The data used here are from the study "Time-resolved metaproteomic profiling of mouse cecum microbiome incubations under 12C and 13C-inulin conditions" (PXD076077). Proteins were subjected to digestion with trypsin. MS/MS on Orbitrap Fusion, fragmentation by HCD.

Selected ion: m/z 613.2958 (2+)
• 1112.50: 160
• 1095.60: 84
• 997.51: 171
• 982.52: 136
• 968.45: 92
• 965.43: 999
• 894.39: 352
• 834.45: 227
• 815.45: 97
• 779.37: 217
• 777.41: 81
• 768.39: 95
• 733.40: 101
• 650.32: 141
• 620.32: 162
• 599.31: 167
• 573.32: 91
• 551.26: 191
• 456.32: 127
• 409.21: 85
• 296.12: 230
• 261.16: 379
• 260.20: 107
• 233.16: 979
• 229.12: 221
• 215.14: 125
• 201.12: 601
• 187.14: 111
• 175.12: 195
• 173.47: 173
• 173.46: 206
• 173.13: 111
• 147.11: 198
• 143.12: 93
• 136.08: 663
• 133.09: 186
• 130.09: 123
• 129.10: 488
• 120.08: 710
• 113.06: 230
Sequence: LFADEVNFDR
Confidence in the match: 99%
Other contenders: none close
Molecular formula: C55H80N14O18
Residues whose order the peaks leave open: N7-D9
Annotated peaks: 120.08 [Imm-F], 175.12 [y1+], 201.12 [EV-CO internal], 229.12 [EV internal], 233.16 [a2+], 261.16 [b2+], 551.26 [y4+], 650.32 [y5+], 779.37 [y6+], 894.39 [y7+], 965.43 [y8+], 1112.50 [y9+]